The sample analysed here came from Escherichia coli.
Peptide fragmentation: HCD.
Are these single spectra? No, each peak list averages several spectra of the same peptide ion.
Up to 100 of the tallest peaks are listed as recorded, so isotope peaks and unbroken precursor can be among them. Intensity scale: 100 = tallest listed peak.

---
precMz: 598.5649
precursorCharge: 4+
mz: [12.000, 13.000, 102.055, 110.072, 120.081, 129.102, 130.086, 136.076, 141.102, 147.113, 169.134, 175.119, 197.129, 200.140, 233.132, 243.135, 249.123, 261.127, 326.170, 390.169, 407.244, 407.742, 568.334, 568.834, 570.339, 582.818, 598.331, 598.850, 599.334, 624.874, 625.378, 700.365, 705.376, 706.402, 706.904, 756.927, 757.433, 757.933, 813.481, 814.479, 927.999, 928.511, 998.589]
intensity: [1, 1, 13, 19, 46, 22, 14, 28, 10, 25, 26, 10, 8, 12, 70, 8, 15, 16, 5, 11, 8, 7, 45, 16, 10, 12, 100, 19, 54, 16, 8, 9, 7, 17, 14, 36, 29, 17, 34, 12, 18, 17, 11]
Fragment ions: y1+ at 147.113 | y8+ at 813.481 | y8++ at 407.244 | y10+ at 998.589 | y11++ at 568.334 | y12++ at 624.874 | y13++ at 706.402 | y14++ at 756.927 | y17++ at 927.999 | b2+ at 261.127 | b3+ at 390.169 | y1-H2O+ at 129.102 | y1-NH3+ at 130.086 | b2-CH4SO+ at 197.129 | b3-CH4SO+ at 326.170 | a2+ at 233.132 | int. IE at 243.135 | E immonium at 102.055 | H immonium at 110.072 | F immonium at 120.081 | Y immonium at 136.076 | y8++ iso1 at 407.742 | y11++ iso1 at 568.834 | y12++ iso1 at 625.378 | y13++ iso1 at 706.904 | y14++ iso1 at 757.433 | y14++ iso2 at 757.933 | y8+ iso1 at 814.479 | y17++ iso1 at 928.511
Rank 1: M[Oxidation]IEFDNLTYLHGKPQGTGLLK
Est. probability: 99%
Competing matches: none found
Formula: C108H171N27O32S
Monoisotopic mass: 2390.2304 Da
Intensity explained: 68%
Bonds covered: 10 of 20
Protein match: tRNA pseudouridine synthase D (truD, Q57261)
Position in protein: 1-21
Species: Escherichia coli